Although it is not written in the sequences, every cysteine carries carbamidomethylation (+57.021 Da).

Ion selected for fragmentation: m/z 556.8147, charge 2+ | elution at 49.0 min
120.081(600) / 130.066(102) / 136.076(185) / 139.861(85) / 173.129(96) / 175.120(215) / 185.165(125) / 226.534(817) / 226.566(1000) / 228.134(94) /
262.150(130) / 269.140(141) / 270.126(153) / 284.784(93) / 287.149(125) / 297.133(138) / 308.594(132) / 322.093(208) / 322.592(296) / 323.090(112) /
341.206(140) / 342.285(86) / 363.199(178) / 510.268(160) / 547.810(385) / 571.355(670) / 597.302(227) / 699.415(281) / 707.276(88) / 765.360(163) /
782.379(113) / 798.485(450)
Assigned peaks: 175.120 (y1 +R), 262.150 (y2 +S), 571.355 (y5 +PLV), 699.415 (y6 +Q), 798.485 (y7 +V), 341.206 (y6-18^2+), 297.133 (b2-18), 287.149 (a2), 547.810 (p-18^2+)
Proposed sequence: QWVQPLVSR, 99%
Modifications: none
Precursor mass error: +0.9 ppm
Explained intensity: 33%
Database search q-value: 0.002
Order taken from the database: Q1-W2, P5-V7

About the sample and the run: The sample was sourced from Fomitopsis pinicola. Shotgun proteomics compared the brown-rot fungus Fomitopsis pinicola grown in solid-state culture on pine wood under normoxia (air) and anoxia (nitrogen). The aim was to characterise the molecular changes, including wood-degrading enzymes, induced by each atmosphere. Protein cleavage by trypsin. Spectra were acquired on Orbitrap Exploris 480.